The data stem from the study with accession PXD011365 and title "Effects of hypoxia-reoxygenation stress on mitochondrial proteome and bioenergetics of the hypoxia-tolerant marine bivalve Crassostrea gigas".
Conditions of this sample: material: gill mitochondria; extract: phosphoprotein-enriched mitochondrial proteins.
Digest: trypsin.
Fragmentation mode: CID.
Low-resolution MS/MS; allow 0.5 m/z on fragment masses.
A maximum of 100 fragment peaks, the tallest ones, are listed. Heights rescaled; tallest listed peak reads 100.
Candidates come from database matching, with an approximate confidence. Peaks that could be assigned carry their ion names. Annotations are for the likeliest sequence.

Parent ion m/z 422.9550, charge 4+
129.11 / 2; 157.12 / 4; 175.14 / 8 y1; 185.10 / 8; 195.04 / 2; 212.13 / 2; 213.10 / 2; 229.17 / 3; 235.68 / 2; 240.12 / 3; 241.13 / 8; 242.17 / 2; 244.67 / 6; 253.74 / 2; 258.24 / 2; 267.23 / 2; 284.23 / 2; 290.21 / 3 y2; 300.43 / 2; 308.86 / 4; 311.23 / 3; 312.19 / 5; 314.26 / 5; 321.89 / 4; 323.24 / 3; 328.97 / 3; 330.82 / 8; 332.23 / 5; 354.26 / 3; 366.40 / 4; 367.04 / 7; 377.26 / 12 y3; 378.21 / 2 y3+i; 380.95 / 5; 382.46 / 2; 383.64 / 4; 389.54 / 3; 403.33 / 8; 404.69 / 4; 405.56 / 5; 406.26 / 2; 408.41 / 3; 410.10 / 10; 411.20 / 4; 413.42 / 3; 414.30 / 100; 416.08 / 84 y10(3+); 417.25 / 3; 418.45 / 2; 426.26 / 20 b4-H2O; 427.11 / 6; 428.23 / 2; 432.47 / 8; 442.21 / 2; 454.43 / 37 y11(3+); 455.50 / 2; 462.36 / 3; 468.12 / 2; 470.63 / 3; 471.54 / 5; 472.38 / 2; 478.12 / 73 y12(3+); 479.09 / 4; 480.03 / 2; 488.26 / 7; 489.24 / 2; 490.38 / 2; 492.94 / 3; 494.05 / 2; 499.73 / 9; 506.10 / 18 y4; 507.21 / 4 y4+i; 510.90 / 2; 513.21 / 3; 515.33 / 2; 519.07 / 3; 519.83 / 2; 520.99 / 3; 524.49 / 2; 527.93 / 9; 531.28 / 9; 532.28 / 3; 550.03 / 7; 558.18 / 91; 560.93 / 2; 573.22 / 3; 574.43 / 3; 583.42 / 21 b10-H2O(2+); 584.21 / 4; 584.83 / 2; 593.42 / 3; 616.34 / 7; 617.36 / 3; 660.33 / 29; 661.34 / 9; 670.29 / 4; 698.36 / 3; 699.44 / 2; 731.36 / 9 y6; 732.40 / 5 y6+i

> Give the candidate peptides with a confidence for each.
QEADFNRPPKESDR, 0.99

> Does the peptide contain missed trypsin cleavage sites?
n = 1; after K10.

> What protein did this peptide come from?
Uncharacterized protein (CGI_10028468, K1S2Y0), residues 477 to 490; it is shared, with other genes numbering 1.